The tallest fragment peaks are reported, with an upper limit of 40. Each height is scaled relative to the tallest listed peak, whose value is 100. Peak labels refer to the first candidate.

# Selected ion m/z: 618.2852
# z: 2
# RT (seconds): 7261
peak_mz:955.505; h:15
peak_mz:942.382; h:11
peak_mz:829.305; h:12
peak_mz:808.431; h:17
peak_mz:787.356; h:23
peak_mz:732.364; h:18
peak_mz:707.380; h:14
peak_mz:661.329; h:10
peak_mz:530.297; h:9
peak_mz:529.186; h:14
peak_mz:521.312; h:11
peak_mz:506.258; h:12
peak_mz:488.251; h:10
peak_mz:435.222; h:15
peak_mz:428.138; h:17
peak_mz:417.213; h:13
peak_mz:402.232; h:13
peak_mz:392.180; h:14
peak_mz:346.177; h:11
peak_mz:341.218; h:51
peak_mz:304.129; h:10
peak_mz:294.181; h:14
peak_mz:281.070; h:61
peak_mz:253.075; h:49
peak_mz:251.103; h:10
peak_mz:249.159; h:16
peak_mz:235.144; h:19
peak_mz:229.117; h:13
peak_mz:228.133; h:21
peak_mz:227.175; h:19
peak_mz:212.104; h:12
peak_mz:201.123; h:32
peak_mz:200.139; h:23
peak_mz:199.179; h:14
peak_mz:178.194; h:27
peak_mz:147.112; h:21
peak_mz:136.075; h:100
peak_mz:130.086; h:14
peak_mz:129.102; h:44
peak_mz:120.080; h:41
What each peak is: 147.11 y(1) +K | 294.18 y(2) +F | 521.31 y(4) +NL | 707.38 y(5) +W | 808.43 y(6) +T | 955.51 y(7) +F | 281.07 b(2) +C[Pyro-carbamidomethyl]H | 428.14 b(3) +F | 529.19 b(4) +T | 829.31 b(6) +WN | 942.38 b(7) +L | 129.10 y(1)-H2O | 130.09 y(1)-NH3 | 253.08 a(2) | 120.08 F immonium
Ranked matches:
1) C[Pyro-carbamidomethyl]HFTWNLFK | leaning, 75%
Precursor neutral mass: 1234.556 Da

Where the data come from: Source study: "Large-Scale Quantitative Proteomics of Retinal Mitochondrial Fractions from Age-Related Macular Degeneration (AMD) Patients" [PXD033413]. Source organism: Homo sapiens. Protease: trypsin. The measurements were made on Orbitrap Fusion Lumos.